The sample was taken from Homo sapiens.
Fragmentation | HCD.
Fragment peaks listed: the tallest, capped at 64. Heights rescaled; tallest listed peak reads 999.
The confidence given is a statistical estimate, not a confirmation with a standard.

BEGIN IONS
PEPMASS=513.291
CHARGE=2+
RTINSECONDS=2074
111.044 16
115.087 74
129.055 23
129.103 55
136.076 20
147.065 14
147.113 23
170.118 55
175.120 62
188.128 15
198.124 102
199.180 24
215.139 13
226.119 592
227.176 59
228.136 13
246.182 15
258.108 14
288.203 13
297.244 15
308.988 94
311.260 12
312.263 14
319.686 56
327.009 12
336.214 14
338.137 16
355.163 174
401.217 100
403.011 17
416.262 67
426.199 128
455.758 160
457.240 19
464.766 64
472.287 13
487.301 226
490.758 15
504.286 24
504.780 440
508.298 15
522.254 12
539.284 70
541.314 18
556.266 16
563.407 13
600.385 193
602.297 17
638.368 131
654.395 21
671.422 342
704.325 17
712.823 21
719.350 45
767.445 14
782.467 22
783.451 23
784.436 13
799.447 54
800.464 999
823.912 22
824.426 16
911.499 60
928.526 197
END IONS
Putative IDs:
1) PQEALAQLR (0.99)
Molecular formula: C44H76N14O14
Calculated monoisotopic mass: 1024.5665 Da
Matched intensity: 76%
Cleavages seen: 8 of 8
Neutral mass: 1024.567 Da
Stretches of unproven order: none
Ion assignments: [(800.464, "y7+"), (226.119, "b2+"), (504.780, "parent-NH3++"), (671.422, "y6+"), (487.301, "y4+"), (928.526, "y8+"), (600.385, "y5+"), (355.163, "b3+"), (455.758, "y8-H2O++"), (426.199, "b4+"), (198.124, "a2+"), (539.284, "b5+"), (416.262, "y3+"), (464.766, "y8++"), (175.120, "y1+"), (911.499, "y8-NH3+"), (504.286, "parent-H2O++"), (654.395, "y6-NH3+"), (338.137, "b3-NH3+"), (258.108, "internal-QE"), (336.214, "y6++"), (288.203, "y2+"), (522.254, "b5-NH3+")]